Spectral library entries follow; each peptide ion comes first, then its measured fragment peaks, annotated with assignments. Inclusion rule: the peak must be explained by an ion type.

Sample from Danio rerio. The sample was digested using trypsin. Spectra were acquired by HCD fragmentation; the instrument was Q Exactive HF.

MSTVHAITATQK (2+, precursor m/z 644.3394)
(110.072,86) = immonium H
(129.103,57) = y1-H2O
(130.087,15) = y1-NH3
(147.113,43) = y1
(256.130,9) = internal TAT-H2O
(257.160,8) = y2-H2O
(258.145,50) = y2-NH3
(270.145,9) = internal STV-H2O
(274.140,100) = internal TAT
(275.173,7) = y2
(288.158,11) = internal STV
(302.117,21) = b3-H2O
(320.129,10) = b3
(376.219,11) = y3
(387.223,18) = internal ITAT
(435.246,19) = y8^2
(548.305,13) = y5
(556.256,10) = b5
(627.297,17) = b6
(661.392,11) = y6
(732.430,32) = y7
(869.485,31) = y8
(894.456,10) = b9-H2O
(912.462,7) = b9
(995.489,10) = b10-H2O
(1013.500,8) = b10
(1069.611,8) = y10
Match probability: 99%

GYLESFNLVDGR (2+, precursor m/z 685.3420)
(120.081,52) = immonium F
(136.076,50) = immonium Y
(175.119,38) = y1
(193.098,59) = a2
(221.092,61) = b2
(232.141,38) = y2
(334.178,20) = b3
(347.170,23) = y3
(446.237,25) = y4
(559.322,18) = y5
(673.368,40) = y6
(820.435,33) = y7
(907.466,100) = y8
(1018.497,16) = y9-H2O
(1036.510,86) = y9
(1149.593,25) = y10
Match probability: 99%

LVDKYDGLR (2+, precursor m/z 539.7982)
(112.087,2) = immonium R-NH3
(129.114,2) = immonium R
(136.076,12) = immonium Y
(158.093,4) = y1-NH3
(175.120,21) = y1
(185.165,77) = a2
(213.161,19) = b2
(244.130,19) = internal DK
(328.188,6) = b3
(345.225,37) = y3
(367.695,3) = b6^2
(376.210,15) = y6^2
(407.195,3) = internal DKY
(424.722,3) = y7-H2O^2
(425.214,4) = y7-NH3^2
(433.723,34) = y7^2
(460.254,17) = y4
(474.248,5) = y8-H2O^2
(483.259,23) = y8^2
(522.219,3) = internal DKYD
(530.798,3) = prec-H2O^2
(531.283,4) = prec-NH3^2
(623.317,57) = y5
(734.374,3) = b6
(751.413,28) = y6
(848.426,3) = y7-H2O
(849.418,5) = y7-NH3
(866.439,100) = y7
(965.510,10) = y8
Match probability: 99%

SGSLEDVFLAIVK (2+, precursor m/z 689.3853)
(117.066,11) = a2
(120.081,36) = immonium F
(129.103,74) = y1-H2O
(130.087,16) = y1-NH3
(145.061,35) = b2
(147.113,39) = y1
(157.134,6) = internal LA-CO
(173.129,46) = internal SL-CO
(183.113,11) = internal SL-H2O
(185.129,11) = internal LA
(185.166,7) = internal IV-CO
(201.124,28) = internal SL
(204.098,11) = a3
(213.160,7) = internal IV
(214.083,40) = b3-H2O
(215.139,20) = internal LE-CO
(232.093,87) = b3
(233.165,9) = internal FL-CO
(243.134,18) = internal LE
(246.181,36) = y2
(261.160,6) = internal FL
(317.183,16) = a4
(327.166,34) = b4-H2O
(332.197,14) = internal FLA
(345.177,9) = b4
(358.162,7) = internal LED
(359.266,36) = y3
(362.170,9) = internal DVF
(430.304,37) = y4
(445.281,9) = internal FLAI
(446.229,7) = a5
(456.209,12) = b5-H2O
(474.221,11) = b5
(543.390,22) = y5
(571.235,8) = b6-H2O
(589.249,7) = b6
(904.553,100) = y8
(1015.575,12) = y9-H2O
(1019.507,6) = b10
(1033.595,94) = y9
Match probability: 99%